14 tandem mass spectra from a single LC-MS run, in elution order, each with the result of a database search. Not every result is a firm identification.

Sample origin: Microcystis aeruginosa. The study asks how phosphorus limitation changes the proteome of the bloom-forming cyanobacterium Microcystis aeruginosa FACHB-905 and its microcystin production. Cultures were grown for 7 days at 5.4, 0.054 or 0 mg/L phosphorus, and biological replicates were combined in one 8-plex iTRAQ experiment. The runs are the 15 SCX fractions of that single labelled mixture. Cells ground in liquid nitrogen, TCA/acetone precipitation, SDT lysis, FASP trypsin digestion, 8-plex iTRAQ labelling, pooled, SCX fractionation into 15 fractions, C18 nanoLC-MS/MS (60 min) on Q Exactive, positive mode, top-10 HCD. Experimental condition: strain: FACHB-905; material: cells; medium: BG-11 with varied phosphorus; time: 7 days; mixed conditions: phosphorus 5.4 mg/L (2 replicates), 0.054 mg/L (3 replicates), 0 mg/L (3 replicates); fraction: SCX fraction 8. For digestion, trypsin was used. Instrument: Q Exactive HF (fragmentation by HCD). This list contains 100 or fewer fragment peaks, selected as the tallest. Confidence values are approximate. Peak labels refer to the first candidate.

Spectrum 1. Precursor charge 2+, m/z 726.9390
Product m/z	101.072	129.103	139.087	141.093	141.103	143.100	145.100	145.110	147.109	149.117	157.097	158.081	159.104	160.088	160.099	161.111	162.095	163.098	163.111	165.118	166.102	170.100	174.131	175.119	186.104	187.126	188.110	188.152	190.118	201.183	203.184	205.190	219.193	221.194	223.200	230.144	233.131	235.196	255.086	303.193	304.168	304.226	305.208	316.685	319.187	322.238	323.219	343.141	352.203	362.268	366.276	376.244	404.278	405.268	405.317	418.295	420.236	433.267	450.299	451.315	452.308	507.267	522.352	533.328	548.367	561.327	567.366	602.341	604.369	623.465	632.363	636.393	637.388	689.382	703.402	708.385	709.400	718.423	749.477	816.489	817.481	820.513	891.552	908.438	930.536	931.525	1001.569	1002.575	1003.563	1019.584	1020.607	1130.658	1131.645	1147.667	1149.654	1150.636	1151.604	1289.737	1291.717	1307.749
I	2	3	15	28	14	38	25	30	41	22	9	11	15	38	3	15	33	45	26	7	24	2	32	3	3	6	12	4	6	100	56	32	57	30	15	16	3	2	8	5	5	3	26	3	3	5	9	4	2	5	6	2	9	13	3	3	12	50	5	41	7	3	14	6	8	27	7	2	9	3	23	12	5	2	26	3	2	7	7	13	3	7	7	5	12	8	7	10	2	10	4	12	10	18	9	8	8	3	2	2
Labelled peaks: y1 at 451.315, y2 at 522.352, y3 at 636.393, y4 at 749.477, y5 at 820.513, y6 at 891.552, b1 at 433.267, b2 at 561.327, b3 at 632.363, b4 at 703.402, b5 at 816.489, b7 at 1001.569, y7-NH3 at 1002.575, a2 at 533.328, a3 at 604.369, imm Q at 101.072, whole tag at 305.208
Hits:
1. (+304.21)-QQAALNAK(+304.21) with an M+1 precursor (99%)
Modifications: an iTRAQ 8-plex tag on the N-terminus and an iTRAQ 8-plex tag on K8
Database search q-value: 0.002
Residues the ladder does not order: none

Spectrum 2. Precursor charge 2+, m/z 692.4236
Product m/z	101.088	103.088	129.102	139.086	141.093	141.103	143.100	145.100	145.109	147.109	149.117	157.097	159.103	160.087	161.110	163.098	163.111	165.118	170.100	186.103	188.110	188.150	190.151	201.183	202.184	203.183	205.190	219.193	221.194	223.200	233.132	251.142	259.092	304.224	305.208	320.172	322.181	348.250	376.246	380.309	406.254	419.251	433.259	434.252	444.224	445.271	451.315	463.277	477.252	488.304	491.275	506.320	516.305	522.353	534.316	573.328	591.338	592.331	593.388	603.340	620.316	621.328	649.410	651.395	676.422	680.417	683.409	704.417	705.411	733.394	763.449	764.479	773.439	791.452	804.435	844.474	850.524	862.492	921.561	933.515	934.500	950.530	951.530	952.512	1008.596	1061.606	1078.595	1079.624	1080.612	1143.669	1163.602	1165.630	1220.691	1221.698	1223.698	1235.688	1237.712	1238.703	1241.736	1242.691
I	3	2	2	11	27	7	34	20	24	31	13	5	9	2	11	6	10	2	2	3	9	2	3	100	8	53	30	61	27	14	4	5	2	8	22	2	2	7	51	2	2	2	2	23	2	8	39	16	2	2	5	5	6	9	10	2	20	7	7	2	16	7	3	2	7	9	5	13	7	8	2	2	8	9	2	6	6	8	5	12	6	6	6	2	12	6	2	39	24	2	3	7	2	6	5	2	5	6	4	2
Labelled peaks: y1 at 451.315, y2 at 522.353, y3 at 593.388, y4 at 680.417, y6 at 850.524, y7 at 921.561, y8 at 1008.596, b1 at 376.246, b2 at 463.277, b3 at 534.316, b4 at 591.338, b5 at 704.417, b6 at 791.452, b7 at 862.492, b8 at 933.515, b2-H2O at 445.271, b3-H2O at 516.305, b4-H2O at 573.328, b6-H2O at 773.439, b7-H2O at 844.474, a1 at 348.250, a3 at 506.320, a5 at 676.422, precursor-H2O²⁺ at 683.409, whole tag at 305.208
Hits:
1. (+304.21)-ASAGLSAAK(+304.21) (99%)
Modifications: an iTRAQ 8-plex tag on the N-terminus and an iTRAQ 8-plex tag on K9
Termini: one end was not made by the enzyme
Residues the ladder does not order: none

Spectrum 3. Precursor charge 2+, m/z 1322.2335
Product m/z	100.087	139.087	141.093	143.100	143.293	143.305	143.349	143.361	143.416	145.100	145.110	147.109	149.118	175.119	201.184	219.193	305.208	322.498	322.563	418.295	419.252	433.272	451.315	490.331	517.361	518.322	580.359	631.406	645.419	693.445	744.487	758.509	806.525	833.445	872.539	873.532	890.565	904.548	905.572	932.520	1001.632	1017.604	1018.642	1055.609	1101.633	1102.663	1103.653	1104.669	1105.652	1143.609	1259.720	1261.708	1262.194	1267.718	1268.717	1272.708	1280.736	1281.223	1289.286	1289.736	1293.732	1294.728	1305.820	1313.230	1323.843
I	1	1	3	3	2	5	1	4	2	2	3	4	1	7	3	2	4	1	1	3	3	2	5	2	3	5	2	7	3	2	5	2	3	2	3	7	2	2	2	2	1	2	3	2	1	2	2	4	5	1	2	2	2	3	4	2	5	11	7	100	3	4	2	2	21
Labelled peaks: y1 at 175.119, y15 at 1293.732, b2 at 433.272, b7 at 833.445, b8 at 932.520, y15+i at 1294.728
Hits:
1. (+304.21)-GASGGAQVIM(+15.99)RPAAPGTGVIAGGAVR with an M+2 precursor (60%)

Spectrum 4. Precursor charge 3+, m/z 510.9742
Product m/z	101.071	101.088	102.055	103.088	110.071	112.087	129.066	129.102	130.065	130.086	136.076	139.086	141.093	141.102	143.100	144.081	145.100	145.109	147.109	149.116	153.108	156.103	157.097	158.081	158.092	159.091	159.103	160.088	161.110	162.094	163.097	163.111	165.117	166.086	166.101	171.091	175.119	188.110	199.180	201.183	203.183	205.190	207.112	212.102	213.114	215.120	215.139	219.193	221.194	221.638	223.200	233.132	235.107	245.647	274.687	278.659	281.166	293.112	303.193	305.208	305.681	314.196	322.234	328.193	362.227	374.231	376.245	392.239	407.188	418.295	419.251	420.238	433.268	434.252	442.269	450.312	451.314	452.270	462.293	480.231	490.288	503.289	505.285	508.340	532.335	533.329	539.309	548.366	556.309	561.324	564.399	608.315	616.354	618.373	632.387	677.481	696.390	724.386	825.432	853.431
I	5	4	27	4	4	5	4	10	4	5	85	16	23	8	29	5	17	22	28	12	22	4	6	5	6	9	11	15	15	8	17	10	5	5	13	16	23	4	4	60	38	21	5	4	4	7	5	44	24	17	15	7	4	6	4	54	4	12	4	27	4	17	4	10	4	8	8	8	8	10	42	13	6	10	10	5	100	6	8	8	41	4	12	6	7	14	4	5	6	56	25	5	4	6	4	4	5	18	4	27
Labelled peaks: y1 at 451.314, y2 at 564.399, y3 at 677.481, b1 at 419.251, b2 at 490.288, b3 at 561.324, b4 at 724.386, b5 at 853.431, a2 at 462.293, a3 at 533.329, a4 at 696.390, a5 at 825.432, imm E at 102.055, imm Y at 136.076, whole tag at 305.208
Hits:
1. (+304.21)-NAAYEIIK(+304.21) with an M+1 precursor (99%)
Modifications: an iTRAQ 8-plex tag on the N-terminus and an iTRAQ 8-plex tag on K8
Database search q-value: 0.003
Residues the ladder does not order: none

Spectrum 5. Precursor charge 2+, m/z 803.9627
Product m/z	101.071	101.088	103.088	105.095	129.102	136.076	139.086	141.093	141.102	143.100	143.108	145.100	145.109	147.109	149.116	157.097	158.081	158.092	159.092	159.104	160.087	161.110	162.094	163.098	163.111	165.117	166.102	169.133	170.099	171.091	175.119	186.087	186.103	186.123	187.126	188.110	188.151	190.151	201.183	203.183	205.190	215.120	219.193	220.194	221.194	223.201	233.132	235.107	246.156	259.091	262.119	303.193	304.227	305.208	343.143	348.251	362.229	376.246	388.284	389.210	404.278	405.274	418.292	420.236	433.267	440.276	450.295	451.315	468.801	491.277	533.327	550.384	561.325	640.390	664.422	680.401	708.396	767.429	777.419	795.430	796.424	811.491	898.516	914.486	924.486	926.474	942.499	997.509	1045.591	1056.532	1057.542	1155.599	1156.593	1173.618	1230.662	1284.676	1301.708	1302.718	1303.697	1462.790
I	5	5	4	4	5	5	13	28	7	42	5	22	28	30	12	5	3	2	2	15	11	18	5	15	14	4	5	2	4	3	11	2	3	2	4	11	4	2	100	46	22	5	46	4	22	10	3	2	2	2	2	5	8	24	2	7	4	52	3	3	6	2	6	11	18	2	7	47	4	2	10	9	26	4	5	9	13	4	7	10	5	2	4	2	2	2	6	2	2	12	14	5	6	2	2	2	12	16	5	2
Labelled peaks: y1 at 451.315, y2 at 550.384, y3 at 664.422, y4 at 811.491, y5 at 898.516, y6 at 1045.591, y8 at 1230.662, b1 at 376.246, b2 at 433.267, b3 at 561.325, b4 at 708.396, b5 at 795.430, b6 at 942.499, b7 at 1056.532, b8 at 1155.599, b5-H2O at 777.419, b6-H2O at 924.486, a1 at 348.251, a2 at 405.274, a3 at 533.327, a4 at 680.401, a5 at 767.429, imm Q at 101.071, whole tag at 305.208, b7+i at 1057.542, b8+i at 1156.593
Hits:
1. (+304.21)-AGQFSFNVK(+304.21) with an M+1 precursor (99%)
Modifications: an iTRAQ 8-plex tag on the N-terminus and an iTRAQ 8-plex tag on K9
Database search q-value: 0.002
Residues the ladder does not order: none

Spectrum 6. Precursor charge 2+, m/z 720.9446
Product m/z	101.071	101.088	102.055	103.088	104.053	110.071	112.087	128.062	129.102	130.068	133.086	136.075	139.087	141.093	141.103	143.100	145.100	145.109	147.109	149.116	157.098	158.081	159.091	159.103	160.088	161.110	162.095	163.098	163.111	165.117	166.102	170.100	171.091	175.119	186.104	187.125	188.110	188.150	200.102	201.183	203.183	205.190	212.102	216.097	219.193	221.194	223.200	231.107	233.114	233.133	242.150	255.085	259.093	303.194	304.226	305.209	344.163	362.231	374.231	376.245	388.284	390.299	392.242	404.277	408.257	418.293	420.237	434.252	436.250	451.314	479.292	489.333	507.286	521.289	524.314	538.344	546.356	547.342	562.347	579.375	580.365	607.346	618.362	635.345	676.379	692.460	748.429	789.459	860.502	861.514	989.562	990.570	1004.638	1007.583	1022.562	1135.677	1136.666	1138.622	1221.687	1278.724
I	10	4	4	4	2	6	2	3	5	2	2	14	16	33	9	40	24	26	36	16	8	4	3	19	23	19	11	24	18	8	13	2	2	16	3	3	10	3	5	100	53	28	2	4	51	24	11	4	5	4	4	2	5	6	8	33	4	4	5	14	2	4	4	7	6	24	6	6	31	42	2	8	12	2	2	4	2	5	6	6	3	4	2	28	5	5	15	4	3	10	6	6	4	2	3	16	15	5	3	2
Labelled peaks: y1 at 451.314, y2 at 579.375, y3 at 692.460, y6 at 1004.638, b1 at 436.250, b2 at 507.286, b3 at 635.345, b4 at 748.429, b5 at 861.514, b6 at 989.562, y2-NH3 at 562.347, a1 at 408.257, a2 at 479.292, a3 at 607.346, imm Q at 101.071, imm M at 104.053, whole tag at 305.209, b6+i at 990.570
Hits:
1. (+304.21)-MAQILQK(+304.21) with an M+1 precursor (98%)
Modifications: an iTRAQ 8-plex tag on the N-terminus and an iTRAQ 8-plex tag on K7
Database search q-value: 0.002
Residues the ladder does not order: none

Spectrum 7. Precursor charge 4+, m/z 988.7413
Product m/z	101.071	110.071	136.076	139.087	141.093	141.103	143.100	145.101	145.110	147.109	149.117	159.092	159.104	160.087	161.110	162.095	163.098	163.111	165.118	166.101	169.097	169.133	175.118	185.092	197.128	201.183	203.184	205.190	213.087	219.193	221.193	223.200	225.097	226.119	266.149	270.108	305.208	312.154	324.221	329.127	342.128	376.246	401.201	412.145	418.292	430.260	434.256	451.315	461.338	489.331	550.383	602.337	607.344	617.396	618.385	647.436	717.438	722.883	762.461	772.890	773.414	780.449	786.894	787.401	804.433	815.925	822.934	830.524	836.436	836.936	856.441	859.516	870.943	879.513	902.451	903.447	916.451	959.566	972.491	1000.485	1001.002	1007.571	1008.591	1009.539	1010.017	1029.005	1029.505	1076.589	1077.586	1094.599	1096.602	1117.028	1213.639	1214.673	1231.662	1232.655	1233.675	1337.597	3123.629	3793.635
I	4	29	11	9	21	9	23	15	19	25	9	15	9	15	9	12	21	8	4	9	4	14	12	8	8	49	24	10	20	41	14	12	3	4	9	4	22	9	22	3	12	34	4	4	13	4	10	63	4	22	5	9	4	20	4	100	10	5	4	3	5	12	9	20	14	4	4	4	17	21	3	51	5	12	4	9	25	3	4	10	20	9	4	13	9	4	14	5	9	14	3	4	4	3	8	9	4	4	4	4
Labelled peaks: y1 at 451.315, y2 at 550.383, y3 at 647.436, y3²⁺ at 324.221, y4 at 762.461, y5 at 859.516, y5²⁺ at 430.260, b1 at 376.246, b2 at 489.331, b3 at 617.396, b4 at 780.449, b5 at 879.513, b6 at 1007.571, b7 at 1094.599, b8 at 1231.662, b11²⁺ at 786.894, b12²⁺ at 836.436, b13²⁺ at 916.451, b15²⁺ at 1000.485, b16²⁺ at 1029.005, b7-H2O at 1076.589, b7-NH3 at 1077.586, b8-H2O at 1213.639, a2 at 461.338, internal-PA-CO at 141.103, internal-PA at 169.097, internal-VP-CO at 169.133, internal-PD-CO at 185.092, internal-VP at 197.128, internal-PD at 213.087, internal-SH at 225.097, internal-PAG at 226.119, internal-VPD at 312.154, internal-C(+57.02)PA at 329.127, internal-PDE at 342.128, imm Q at 101.071, imm H at 110.071, imm Y at 136.076, imm W at 159.092, whole tag at 305.208, b11²⁺+i at 787.401, b12²⁺+i at 836.936, b16²⁺+i at 1029.505, b8+i at 1232.655
Hits:
1. (+304.21)-AIQYVQSHPDEVC(+57.02)PAGWQEGDATM(+15.99)VPDPVK(+304.21) with an M+3 precursor (95%)
Modifications: an iTRAQ 8-plex tag on the N-terminus, carbamidomethylation on C13, oxidation on M24 and an iTRAQ 8-plex tag on K30
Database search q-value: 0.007
Residues the ladder does not order: P9-E11, P14-A15, W17-V25

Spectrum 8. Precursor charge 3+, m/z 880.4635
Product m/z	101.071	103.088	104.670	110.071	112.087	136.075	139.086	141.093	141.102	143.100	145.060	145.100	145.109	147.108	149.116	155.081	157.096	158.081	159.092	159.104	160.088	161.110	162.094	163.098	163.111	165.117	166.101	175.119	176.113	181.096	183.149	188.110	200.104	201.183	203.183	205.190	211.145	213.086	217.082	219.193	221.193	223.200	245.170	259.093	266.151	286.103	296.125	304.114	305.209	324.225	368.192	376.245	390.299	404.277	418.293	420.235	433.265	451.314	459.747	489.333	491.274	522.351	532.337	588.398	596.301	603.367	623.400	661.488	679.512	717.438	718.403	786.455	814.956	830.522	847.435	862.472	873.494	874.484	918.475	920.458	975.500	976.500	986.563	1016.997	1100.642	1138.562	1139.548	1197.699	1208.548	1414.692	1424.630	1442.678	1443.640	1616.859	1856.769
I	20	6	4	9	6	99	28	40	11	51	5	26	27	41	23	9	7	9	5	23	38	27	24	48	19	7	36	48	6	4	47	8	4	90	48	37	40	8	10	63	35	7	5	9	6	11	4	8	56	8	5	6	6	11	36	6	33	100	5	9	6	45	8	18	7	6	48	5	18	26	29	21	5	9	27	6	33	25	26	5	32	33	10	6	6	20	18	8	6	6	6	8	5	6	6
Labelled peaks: y1 at 451.314, y2 at 522.351, y3 at 623.400, y4 at 786.455, y5 at 873.494, y6 at 986.563, b1 at 433.265, b3 at 603.367, b4 at 718.403, b5 at 847.435, b6 at 918.475, b7 at 975.500, b8 at 1138.562, b9-NH3 at 1208.548, b11-NH3 at 1424.630, internal-PIL at 324.225, imm Q at 101.071, imm Y at 136.075, whole tag at 305.209, b7+i at 976.500
Hits:
1. (+304.21)-QGLDEAGYSDTPILSYTAK(+304.21) with an M+2 precursor (99%)
Modifications: an iTRAQ 8-plex tag on the N-terminus and an iTRAQ 8-plex tag on K19
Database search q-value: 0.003
Residues the ladder does not order: G2-L3, S9-I13

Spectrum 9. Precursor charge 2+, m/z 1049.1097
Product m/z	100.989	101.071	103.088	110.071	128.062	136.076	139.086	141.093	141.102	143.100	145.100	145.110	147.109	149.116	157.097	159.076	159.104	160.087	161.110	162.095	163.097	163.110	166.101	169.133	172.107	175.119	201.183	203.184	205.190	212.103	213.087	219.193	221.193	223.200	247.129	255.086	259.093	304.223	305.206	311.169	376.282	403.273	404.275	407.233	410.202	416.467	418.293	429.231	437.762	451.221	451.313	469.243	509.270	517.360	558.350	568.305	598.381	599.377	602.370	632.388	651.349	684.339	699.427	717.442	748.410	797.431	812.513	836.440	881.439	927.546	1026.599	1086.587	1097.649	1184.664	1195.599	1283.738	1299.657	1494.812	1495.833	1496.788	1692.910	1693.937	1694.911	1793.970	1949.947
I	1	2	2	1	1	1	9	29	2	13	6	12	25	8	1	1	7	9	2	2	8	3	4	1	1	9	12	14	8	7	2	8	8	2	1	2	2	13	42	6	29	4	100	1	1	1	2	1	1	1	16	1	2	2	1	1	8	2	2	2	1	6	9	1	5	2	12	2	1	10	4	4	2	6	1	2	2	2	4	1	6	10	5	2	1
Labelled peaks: y1 at 451.313, y2 at 598.381, y4 at 812.513, y5 at 927.546, y6 at 1026.599, y7 at 1097.649, y8 at 1184.664, y9 at 1283.738, y11 at 1495.833, y11²⁺ at 748.410, y13 at 1693.937, b1 at 404.275, b3 at 602.370, b4 at 699.427, b5-NH3 at 797.431, a1 at 376.282, internal-VDLT at 429.231
Hits:
1. (+304.21)-VPTPN(+0.98)VSAVDLTFK(+304.21) (50%)
2. (+304.21)-VPTPNVSAVDLTFK(+304.21) with an M+1 precursor (40%)
Either deamidation, or the instrument picked a heavier isotope.

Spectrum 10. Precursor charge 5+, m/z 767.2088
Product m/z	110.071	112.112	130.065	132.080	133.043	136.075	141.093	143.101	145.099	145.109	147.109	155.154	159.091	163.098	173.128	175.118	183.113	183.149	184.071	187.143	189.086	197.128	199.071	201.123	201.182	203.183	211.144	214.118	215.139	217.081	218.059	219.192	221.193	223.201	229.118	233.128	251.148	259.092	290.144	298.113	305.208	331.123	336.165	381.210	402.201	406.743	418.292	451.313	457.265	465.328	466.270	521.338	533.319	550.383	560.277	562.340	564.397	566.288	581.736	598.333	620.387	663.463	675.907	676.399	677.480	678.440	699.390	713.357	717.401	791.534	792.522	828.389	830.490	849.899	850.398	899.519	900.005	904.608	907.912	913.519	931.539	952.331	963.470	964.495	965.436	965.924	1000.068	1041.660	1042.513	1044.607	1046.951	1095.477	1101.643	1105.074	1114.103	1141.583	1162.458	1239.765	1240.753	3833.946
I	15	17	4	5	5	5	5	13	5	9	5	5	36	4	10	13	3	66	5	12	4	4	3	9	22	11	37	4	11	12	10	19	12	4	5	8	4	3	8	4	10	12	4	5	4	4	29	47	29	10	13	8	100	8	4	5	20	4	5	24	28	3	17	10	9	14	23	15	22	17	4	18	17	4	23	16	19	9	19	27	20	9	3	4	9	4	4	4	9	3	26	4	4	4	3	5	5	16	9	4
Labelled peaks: y1 at 451.313, y2 at 564.397, y3 at 678.440, y4 at 791.534, y5 at 904.608, y6 at 1041.660, y6²⁺ at 521.338, y8 at 1239.765, y8²⁺ at 620.387, y13²⁺ at 900.005, y15²⁺ at 1000.068, y18²⁺ at 1114.103, b1 at 418.292, b2 at 533.319, b4 at 717.401, b5 at 830.490, b6 at 931.539, b7 at 1044.607, b8 at 1101.643, y9-H2O²⁺ at 675.907, y9-NH3²⁺ at 676.399, y18-H2O²⁺ at 1105.074, b4-H2O at 699.390, b6-H2O at 913.519, internal-SL-CO at 173.128, internal-SL-H2O at 183.113, internal-LT-CO at 187.143, internal-SE-CO at 189.086, internal-LT-H2O at 197.128, internal-SE-H2O at 199.071, internal-SL at 201.123, internal-LT at 215.139, internal-SE at 217.081, internal-GC(+57.02) at 218.059, internal-VE at 229.118, internal-HL at 251.148, internal-PTH at 336.165, imm H at 110.071, imm C(cam) at 133.043, imm W at 159.091
Hits:
1. (+304.21)-LDPSLTLGC(+57.02)GTWGGNSISEN(+0.98)VEPTHLLNIK(+304.21) (45%)
2. (+304.21)-LDPSLTLGC(+57.02)GTWGGNSISENVEPTHLLNIK(+304.21) with an M+1 precursor (35%)
3. (+304.21)-LDPSLTLGC(+57.02)GTWGGN(+0.98)SISENVEPTHLLNIK(+304.21) (10%)

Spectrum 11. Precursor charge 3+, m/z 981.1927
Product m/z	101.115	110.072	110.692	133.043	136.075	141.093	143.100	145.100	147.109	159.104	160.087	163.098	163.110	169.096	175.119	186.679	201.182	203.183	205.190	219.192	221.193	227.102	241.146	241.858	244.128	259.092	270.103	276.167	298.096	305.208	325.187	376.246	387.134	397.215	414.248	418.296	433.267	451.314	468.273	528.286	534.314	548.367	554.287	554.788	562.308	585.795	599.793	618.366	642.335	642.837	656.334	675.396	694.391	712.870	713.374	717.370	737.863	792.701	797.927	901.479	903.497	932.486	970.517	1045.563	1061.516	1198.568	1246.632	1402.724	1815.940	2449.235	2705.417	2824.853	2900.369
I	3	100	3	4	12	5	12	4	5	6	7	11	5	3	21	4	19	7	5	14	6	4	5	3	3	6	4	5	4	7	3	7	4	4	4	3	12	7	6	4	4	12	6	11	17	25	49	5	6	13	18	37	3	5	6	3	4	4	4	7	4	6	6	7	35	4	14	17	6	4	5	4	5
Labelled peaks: y1 at 175.119, y4 at 414.248, y5 at 528.286, y9 at 932.486, y10 at 1045.563, y12 at 1246.632, y14 at 1402.724, b1 at 433.267, b2 at 562.308, b3 at 675.396, b5 at 901.479, b6 at 1061.516, b7 at 1198.568, b7²⁺ at 599.793, b8²⁺ at 656.334, b9²⁺ at 712.870, b11²⁺ at 797.927, y4-NH3 at 397.215, a2 at 534.314, internal-PA at 169.096, internal-PE at 227.102, internal-GVS at 244.128, internal-C(+57.02)H at 298.096, imm H at 110.072, imm C(cam) at 133.043, whole tag at 305.208, b9²⁺+i at 713.374
Hits:
1. (+304.21)-QELPEC(+57.02)HILLGVSNISFGLNPAAR with an M+2 precursor (99%)
Modifications: an iTRAQ 8-plex tag on the N-terminus and carbamidomethylation on C6
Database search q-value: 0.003
Residues the ladder does not order: P4-E5, S13-N14, S16-L19, P21-A23

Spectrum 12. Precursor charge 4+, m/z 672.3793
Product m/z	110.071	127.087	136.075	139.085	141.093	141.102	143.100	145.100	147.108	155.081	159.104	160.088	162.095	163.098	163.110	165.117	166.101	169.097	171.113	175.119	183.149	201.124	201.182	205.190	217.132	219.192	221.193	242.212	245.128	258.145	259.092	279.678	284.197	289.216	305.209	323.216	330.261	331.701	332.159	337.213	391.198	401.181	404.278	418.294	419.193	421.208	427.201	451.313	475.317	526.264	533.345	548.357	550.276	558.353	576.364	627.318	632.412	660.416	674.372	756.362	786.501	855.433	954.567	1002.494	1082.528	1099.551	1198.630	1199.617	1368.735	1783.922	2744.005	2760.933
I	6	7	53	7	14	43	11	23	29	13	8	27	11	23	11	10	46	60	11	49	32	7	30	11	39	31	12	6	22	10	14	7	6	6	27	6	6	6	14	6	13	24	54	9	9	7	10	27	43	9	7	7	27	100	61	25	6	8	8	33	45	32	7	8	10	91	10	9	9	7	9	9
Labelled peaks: y1 at 175.119, y3 at 427.201, y4 at 526.264, y5 at 627.318, y6 at 756.362, y7 at 855.433, y8 at 1002.494, y9 at 1099.551, y9²⁺ at 550.276, y10 at 1198.630, y12 at 1368.735, b1 at 404.278, b2 at 475.317, b3 at 576.364, b5 at 786.501, y9-NH3 at 1082.528, b3-H2O at 558.353, internal-PA-CO at 141.102, internal-PA at 169.097, internal-IG at 171.113, internal-SI at 201.124, internal-PF-CO at 217.132, internal-PF at 245.128, internal-SIG at 258.145, internal-IGL at 284.197, internal-PAY at 332.159, internal-PAYS at 419.193, internal-YSIG at 421.208, imm H at 110.071, imm Y at 136.075, whole tag at 305.209
Hits:
1. (+304.21)-VATPIPAYSIGLVPFVETVHDR with an M+1 precursor (99%)
Modifications: an iTRAQ 8-plex tag on the N-terminus
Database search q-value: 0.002
Residues the ladder does not order: P4-I5, P6-I10, G11-L12, H20-D21

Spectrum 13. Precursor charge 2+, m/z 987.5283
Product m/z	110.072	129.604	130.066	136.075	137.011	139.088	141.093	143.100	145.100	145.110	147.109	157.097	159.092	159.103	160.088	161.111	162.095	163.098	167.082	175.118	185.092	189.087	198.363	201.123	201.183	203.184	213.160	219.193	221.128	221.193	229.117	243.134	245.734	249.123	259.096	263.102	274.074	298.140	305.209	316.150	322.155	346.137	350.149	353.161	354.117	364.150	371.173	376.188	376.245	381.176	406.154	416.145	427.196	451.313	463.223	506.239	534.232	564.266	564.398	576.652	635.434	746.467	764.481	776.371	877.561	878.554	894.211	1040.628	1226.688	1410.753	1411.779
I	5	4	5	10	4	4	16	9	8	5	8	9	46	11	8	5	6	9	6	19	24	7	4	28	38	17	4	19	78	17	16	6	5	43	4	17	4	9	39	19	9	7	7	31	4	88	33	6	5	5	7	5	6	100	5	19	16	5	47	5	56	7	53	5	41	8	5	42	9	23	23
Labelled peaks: y1 at 451.313, y2 at 564.398, y3 at 635.434, y4 at 764.481, y5 at 877.561, y6 at 1040.628, y7 at 1226.688, b2 at 249.123, b3 at 364.150, b5 at 564.266, y4-H2O at 746.467, b3-H2O at 346.137, a2 at 221.128, internal-SP-CO at 157.097, internal-SP-H2O at 167.082, internal-SP at 185.092, internal-LS at 201.123, internal-DL at 229.117, internal-IE at 243.134, internal-FD at 263.102, internal-DLS-H2O at 298.140, internal-DLS at 316.150, internal-WY-CO at 322.155, internal-WY at 350.149, internal-PSW-H2O at 353.161, internal-PSW at 371.173, internal-FDL at 376.188, internal-PSWY at 534.232, imm Y at 136.075, imm W at 159.092, whole tag at 305.209
Hits:
1. TFDLSPSWYIEALK(+304.21) (99%)
Modifications: an iTRAQ 8-plex tag on K14
Residues the ladder does not order: T1-F2, L4-S5, P6-S7

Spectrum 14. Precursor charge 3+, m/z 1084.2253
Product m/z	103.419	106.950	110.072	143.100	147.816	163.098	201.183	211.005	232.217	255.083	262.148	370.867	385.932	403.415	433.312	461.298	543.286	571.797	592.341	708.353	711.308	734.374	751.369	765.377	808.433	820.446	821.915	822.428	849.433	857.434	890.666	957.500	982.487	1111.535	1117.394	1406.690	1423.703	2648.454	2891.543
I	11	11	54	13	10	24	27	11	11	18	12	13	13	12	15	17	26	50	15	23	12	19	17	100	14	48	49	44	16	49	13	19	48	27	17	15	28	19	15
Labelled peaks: y2 at 262.148, y7 at 734.374, y9 at 982.487, y10 at 1111.535, y13 at 1423.703, b2 at 461.298, b3 at 592.341, b5 at 820.446, b6 at 957.500, b7²⁺ at 543.286, b8²⁺ at 571.797, b10²⁺ at 708.353, b11²⁺ at 765.377, b12²⁺ at 821.915, b13²⁺ at 857.434, y13-NH3 at 1406.690, a2 at 433.312, imm H at 110.072
Hits:
1. (+304.21)-GVMVEHQGLC(+57.02)NLALAQIQ(+0.98)TFAVSSQSR with an M+1 precursor (90%)
Modifications: an iTRAQ 8-plex tag on the N-terminus, carbamidomethylation on C10 and deamidation on Q18
Residues the ladder does not order: G1-V2, V4-E5, L9-C10, A15-I17, T19-F20, A21-Q25, S26-R27